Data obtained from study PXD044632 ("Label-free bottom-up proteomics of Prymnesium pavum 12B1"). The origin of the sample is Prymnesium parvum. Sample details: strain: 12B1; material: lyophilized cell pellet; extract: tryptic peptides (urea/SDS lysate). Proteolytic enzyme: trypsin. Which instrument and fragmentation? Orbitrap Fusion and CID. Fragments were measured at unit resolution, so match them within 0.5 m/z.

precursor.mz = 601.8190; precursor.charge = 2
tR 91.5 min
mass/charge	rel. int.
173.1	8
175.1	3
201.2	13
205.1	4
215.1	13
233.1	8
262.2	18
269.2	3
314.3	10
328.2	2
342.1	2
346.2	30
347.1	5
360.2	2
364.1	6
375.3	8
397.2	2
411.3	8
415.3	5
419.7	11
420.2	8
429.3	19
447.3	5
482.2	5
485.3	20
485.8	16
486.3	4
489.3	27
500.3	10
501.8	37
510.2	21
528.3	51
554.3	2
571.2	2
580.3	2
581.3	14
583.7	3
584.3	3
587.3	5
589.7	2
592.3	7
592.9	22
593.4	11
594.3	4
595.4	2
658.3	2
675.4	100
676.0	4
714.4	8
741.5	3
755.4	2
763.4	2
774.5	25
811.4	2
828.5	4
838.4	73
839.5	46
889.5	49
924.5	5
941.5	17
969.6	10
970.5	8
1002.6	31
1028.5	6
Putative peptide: SLLDVADNLSR (prob. 99%)
Modifications: none
Formula: C50H87N15O19
Calculated mass: 1201.6303 Da
Cleavages seen: 8 of 10
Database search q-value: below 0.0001
Species: Prymnesium parvum
Order not shown by the fragments: S1-L2, A6-D7
Fragment ions: y(6) = 675.4, b(5) = 528.3, y(8) = 889.5, y(9)^2+ = 501.8, y(9) = 1002.6, y(4) = 489.3, y(7) = 774.5, p-18^2+ = 592.9, b(5)-18 = 510.2, b(4) = 429.3, y(2) = 262.2, b(9) = 941.5, b(6)-18 = 581.3, b(2) = 201.2, b(3) = 314.3, a(5) = 500.3, y(3) = 375.3, b(7) = 714.4, a(2) = 173.1, b(4)-18 = 411.3, b(10) = 1028.5, b(9)-17 = 924.5, y(5)-17 = 587.3, b(8) = 828.5, y(1) = 175.1, y(6)-17 = 658.3, b(8)-17 = 811.4